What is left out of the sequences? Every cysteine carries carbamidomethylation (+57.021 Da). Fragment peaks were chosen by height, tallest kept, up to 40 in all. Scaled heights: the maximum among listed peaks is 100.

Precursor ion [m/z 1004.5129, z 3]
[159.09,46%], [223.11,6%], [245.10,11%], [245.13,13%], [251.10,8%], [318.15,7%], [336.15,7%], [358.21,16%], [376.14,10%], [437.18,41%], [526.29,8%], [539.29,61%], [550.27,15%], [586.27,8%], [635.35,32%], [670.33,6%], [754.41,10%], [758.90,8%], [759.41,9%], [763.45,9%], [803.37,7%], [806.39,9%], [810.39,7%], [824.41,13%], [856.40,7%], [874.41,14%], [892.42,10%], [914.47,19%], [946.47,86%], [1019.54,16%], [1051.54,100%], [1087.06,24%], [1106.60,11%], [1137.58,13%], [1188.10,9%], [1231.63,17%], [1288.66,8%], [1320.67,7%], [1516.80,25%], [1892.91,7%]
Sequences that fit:
1. SYWLSTTAPLPM[Oxidation]MPVAEDEIKPYISR, probability 90%
Formula: C137H211N31O41S2 | Calculated mass: 3010.4820 Da | Precursor error: +11.6 ppm | Explained intensity: 73% | Residues whose order the peaks leave open: S1-Y2, P9-L10, P11-M13, P14-V15, A16-I20, P22-R26
Assigned peaks:
y18 2+ 1051.54
y16 2+ 946.47
immonium W 159.09
b3 437.18
y5 635.35
y13 1516.80
y19 2+ 1087.06
y16-CH4SO 2+ 914.47
y22 2+ 1231.63
y18-CH4SO 2+ 1019.54
y3-NH3 358.21
b4 550.27
y20 2+ 1137.58
int. PM[Oxidation] 245.10
b8-H2O 892.42
int. PM[Oxidation]M 376.14
y21 2+ 1188.10
y6 763.45
y13 2+ isotope 759.41
y13 2+ 758.90
b2 251.10
int. PLPM[Oxidation]M 586.27
y11 1320.67
a2 223.11

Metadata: Sample source (organism): Homo sapiens. Recorded for this sample: material: prostate tissue, FFPE radical prostatectomy; extract: whole cell protein extract, FASP digest; method: super-SILAC spike-in, SAX fractionation, Q Exactive. Enzyme used for proteolysis: trypsin. The peptide ions were fragmented by HCD.